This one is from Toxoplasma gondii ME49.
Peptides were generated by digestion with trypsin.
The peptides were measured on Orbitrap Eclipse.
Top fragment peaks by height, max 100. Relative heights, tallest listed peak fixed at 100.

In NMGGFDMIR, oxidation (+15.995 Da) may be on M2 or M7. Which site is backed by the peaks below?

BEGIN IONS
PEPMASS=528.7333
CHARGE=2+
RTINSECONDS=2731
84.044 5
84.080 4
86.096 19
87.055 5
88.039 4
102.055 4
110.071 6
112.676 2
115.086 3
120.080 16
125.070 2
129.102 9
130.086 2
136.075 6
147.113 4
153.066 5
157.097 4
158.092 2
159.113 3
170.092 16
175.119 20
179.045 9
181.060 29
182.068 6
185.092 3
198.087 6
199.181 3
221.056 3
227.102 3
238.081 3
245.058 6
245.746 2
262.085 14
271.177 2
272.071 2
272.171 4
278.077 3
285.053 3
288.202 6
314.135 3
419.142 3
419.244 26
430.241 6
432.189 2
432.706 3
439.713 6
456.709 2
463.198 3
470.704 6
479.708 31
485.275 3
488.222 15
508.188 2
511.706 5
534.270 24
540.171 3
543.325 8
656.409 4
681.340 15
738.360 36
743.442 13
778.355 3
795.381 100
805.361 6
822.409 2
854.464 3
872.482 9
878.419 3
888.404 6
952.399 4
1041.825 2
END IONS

The modification resides on M2; written in full, NM[Oxidation]GGFDMIR. With the modification on M2 there is a fit to y(3)+ at 419.244, y(6)+ at 738.360 and y(7)+ at 795.381; with it on M7 there is not.

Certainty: high
Assigned peaks: imm. L/I at 86.096, a(1)+ at 87.055, imm. D at 88.039, imm. F at 120.080, y(1)-NH3+ at 158.092, y(1)+ at 175.119, b(2)-CH4SO+ at 198.087, b(2)-NH3+ at 245.058, b(2)+ at 262.085, y(2)-NH3+ at 271.177, y(2)+ at 288.202, y(3)+ at 419.244, y(8)-NH3++ at 463.198, y(4)+ at 534.270, y(5)+ at 681.340, y(6)+ at 738.360, y(7)-NH3+ at 778.355, y(7)+ at 795.381, y(8)-CH4SO+ at 878.419